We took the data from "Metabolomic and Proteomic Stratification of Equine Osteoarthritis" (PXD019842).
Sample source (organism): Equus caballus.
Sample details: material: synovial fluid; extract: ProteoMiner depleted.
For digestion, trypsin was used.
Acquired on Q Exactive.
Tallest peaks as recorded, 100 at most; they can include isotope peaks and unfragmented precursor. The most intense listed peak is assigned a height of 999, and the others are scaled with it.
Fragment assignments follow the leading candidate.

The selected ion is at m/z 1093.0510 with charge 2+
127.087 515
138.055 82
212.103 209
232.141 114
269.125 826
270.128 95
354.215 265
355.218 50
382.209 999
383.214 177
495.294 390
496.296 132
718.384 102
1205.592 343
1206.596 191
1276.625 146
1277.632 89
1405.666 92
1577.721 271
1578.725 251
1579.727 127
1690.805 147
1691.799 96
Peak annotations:
232.141 y2
718.384 y7
1205.592 y11
1276.625 y12
1405.666 y13
1577.721 y15
1690.805 y16
212.103 b2
269.125 b3
382.209 b4
495.294 b5
127.087 a1
354.215 a4
270.128 b3 iso1
355.218 a4 iso1
383.214 b4 iso1
496.296 b5 iso1
1206.596 y11 iso1
1277.632 y12 iso1
1578.725 y15 iso1
1579.727 y15 iso2
1691.799 y16 iso1
Suggested sequence: [Carbamidomethyl]-PGGLLLGDEAPNFEANTTVGR (0.75); else none of these (0.25)
Measured neutral mass: 2184.087 Da